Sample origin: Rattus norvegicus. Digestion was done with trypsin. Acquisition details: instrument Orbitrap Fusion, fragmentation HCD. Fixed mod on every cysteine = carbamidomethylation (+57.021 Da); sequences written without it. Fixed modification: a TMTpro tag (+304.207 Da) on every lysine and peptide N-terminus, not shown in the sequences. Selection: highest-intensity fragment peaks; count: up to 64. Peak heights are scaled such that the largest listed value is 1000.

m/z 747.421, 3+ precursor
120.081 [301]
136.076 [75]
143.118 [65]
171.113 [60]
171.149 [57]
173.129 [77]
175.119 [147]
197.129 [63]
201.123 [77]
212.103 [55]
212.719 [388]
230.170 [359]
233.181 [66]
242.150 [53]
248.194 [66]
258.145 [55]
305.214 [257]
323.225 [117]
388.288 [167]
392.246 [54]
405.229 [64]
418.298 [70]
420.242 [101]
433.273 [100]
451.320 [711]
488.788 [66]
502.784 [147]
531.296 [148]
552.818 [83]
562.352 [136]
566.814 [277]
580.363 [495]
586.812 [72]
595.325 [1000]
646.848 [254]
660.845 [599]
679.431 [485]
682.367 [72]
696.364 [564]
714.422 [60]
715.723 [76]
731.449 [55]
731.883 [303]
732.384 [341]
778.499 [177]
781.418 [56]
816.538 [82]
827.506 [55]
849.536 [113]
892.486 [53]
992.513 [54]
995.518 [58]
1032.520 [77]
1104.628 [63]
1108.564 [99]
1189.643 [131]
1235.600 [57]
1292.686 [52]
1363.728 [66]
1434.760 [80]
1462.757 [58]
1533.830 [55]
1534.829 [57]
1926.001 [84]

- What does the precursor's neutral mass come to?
  Take the m/z, subtract 1.00728, multiply what remains by 3, and you get 2239.241 Da.

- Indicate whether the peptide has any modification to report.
  Nope.

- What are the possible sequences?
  {"RAAQLCGAGMAAVVEK": "99%"}

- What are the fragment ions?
  595.325 b9 2+; 451.320 y1; 660.845 b10 2+; 696.364 b11 2+; 580.363 y2; 679.431 y3; 732.384 b12 2+ isotope; 731.883 b12 2+; 566.814 b8 2+; 305.214 tag ion; 778.499 y4; 531.296 b7 2+; 502.784 b6 2+; 562.352 y2-H2O; 1189.643 b9; 849.536 y5; 1434.760 a12; 586.812 b9-NH3 2+; 143.118 internal AV-CO; 714.422 b4-NH3; 171.113 internal AV; 1462.757 b12; 781.418 b13 2+; 731.449 b4; 827.506 b5-NH3; 242.150 internal QL

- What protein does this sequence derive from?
  Hexokinase-1 (Hk1, P05708), residues 829 to 844.

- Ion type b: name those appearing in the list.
  b4, b6, b7, b8, b9, b10, b11, b12 and b13.